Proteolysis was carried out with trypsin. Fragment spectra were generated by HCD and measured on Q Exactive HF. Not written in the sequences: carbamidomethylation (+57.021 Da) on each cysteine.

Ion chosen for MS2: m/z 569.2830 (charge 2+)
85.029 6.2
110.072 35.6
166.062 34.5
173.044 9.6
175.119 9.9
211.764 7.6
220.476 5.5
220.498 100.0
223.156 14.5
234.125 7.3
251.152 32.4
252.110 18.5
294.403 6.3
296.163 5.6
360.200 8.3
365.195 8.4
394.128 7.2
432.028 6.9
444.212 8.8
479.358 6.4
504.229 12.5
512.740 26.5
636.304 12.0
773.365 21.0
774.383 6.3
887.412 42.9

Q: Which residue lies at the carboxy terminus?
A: That is arginine (R).

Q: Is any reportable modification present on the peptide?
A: No reportable modification.

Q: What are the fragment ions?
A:
m/z 175.119: y1 +R
m/z 360.200: y3 +GQ
m/z 636.304: y5 +FE
m/z 773.365: y6 +H
m/z 887.412: y7 +N
m/z 444.212: y7^2
m/z 512.740: y8^2 +H
m/z 251.152: b2 +IH
m/z 365.195: b3 +N
m/z 504.229: y8-17^2
m/z 223.156: a2
m/z 252.110: int. HN
m/z 110.072: H immonium

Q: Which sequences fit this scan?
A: IHNHFEGQR, 99%

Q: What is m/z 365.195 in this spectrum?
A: m/z 365.195 is b3: the first 3 residues (IHN), charge 1+.